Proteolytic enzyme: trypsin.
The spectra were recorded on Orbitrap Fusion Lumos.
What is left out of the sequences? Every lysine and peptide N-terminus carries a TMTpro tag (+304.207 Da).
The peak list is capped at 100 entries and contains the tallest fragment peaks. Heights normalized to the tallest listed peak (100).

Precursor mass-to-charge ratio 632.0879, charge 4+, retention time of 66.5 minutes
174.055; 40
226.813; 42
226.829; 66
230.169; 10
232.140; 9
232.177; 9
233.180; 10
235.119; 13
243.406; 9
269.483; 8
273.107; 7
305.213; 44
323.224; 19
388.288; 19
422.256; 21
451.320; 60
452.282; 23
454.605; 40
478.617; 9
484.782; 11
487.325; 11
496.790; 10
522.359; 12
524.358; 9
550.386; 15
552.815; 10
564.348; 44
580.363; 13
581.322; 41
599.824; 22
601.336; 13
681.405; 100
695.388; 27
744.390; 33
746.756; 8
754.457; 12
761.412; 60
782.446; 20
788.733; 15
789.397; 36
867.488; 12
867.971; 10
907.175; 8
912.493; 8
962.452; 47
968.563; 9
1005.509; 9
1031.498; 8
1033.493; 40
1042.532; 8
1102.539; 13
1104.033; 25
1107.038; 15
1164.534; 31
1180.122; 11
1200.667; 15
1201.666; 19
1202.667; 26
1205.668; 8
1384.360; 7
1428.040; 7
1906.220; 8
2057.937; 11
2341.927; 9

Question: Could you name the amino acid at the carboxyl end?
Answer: Lysine (K)

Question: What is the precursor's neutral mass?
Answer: Computed: 2524.322 Da. Method: (m/z − 1.00728) × 4.

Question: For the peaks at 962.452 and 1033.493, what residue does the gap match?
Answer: It works out to 71.041, which fits alanine (A) (residue mass 71.037).

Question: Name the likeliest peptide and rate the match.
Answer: FEYW(+31.99)AMPHKDEK
Estimated confidence: 90%

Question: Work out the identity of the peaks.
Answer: internal-PH at 235.119 | cleaved tag at 305.213 | y5+++ at 422.256 | y1 at 451.320 | b1 at 452.282 | y6+++ at 454.605 | y4++ at 564.348 | y2 at 580.363 | b2 at 581.322 | y6++ at 681.405 | y3 at 695.388 | b3 at 744.390 | y8++ at 782.446 | b4 at 962.452 | b5 at 1033.493 | b6 at 1164.534

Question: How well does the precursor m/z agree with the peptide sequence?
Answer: That is an error of -0.7 ppm, since the calculated m/z is 632.0883.